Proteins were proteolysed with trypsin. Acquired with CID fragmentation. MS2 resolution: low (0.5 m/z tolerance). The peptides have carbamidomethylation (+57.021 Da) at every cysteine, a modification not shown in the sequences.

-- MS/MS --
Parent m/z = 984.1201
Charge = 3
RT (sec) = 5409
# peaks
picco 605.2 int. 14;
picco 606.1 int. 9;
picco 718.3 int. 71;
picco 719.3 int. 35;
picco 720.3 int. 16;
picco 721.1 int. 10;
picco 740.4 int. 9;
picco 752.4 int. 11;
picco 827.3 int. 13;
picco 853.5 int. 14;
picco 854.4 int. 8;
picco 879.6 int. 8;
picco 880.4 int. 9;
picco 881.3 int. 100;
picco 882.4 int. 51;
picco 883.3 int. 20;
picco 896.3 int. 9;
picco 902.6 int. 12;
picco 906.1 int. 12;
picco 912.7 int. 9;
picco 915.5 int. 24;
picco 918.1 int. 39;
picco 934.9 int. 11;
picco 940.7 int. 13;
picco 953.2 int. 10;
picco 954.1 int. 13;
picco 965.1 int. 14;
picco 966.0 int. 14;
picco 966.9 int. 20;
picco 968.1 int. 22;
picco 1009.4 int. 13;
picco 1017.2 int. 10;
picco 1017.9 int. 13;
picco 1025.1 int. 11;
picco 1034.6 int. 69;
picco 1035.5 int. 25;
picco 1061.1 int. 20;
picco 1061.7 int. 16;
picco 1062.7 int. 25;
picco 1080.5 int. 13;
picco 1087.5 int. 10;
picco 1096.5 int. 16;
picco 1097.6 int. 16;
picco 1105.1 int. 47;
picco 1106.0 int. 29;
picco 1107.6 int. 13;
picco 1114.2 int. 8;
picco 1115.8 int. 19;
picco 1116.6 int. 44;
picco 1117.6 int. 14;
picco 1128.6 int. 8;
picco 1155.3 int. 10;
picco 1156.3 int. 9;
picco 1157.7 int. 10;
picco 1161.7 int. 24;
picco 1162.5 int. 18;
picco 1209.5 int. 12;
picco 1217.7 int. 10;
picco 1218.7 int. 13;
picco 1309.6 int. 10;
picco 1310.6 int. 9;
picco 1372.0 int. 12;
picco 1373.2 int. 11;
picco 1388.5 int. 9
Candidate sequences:
- SAILEILSSTVEDSGQ(deam)YNCYIEN(deam)ASGK, probability 0.35
- SAILEILSSTVEDSGQ(deam)YN(deam)CYIENASGK, probability 0.25
- SAILEILSSTVEDSGQYN(deam)CYIEN(deam)ASGK, probability 0.20
Labelled peaks (top candidate):
* 1034.6 = b(19)++
* 1116.6 = b(20)++
* 1062.7 = y(19)++
* 740.4 = b(7)